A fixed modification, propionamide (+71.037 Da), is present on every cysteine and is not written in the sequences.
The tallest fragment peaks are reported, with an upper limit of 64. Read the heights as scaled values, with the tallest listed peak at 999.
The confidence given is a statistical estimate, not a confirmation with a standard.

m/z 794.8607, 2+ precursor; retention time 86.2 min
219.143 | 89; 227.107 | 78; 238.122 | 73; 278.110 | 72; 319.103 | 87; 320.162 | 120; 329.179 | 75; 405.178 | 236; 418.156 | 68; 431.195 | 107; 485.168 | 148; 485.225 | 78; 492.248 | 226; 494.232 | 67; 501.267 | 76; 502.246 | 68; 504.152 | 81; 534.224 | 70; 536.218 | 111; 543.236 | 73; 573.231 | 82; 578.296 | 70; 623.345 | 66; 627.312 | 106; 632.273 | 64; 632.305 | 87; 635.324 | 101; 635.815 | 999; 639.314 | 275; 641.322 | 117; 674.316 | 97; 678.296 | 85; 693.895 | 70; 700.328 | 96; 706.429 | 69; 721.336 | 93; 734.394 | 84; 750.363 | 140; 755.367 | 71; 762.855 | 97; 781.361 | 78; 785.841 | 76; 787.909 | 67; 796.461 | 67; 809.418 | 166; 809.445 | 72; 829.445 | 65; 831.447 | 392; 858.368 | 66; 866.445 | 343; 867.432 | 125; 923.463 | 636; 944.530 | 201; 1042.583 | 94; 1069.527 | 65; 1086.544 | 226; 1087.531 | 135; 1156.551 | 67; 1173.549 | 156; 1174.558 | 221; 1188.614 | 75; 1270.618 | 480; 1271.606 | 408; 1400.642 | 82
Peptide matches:
* [+42.0106]-M[+15.9949]EPSYGGGLFDMVK: 99%
Formula: C70H105N15O23S2
Calculated mass: 1587.6949 Da
Bonds covered: 9 of 13
From protein: Auxilin (DNAJC6, O75061)
Order taken from the database: G8-L9, D11-K14
Peak assignments: 492.248 (y4+); 639.314 (y5+); 809.418 (y7+); 866.445 (y8+); 923.463 (y9+); 1086.544 (y10+); 1173.549 (y11+); 1270.618 (y12+); 635.815 (y12++); 700.328 (y13++); 734.394 (y6-H2O+); 1156.551 (y11-NH3+); 485.168 (b4-H2O+); 762.855 (prec-CH4SO++); 785.841 (prec-H2O++); 405.178 (internal-PSYG); 1174.558 (y11+ M+1)

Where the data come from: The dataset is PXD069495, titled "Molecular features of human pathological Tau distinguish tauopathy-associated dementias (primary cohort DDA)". The sample material stems from Homo sapiens. Conditions of this sample: material: cerebral cortex; clinical group: chronic traumatic encephalopathy; extract: sarkosyl-insoluble fraction. The digest was prepared with trypsin. Instrument for these spectra: timsTOF Pro.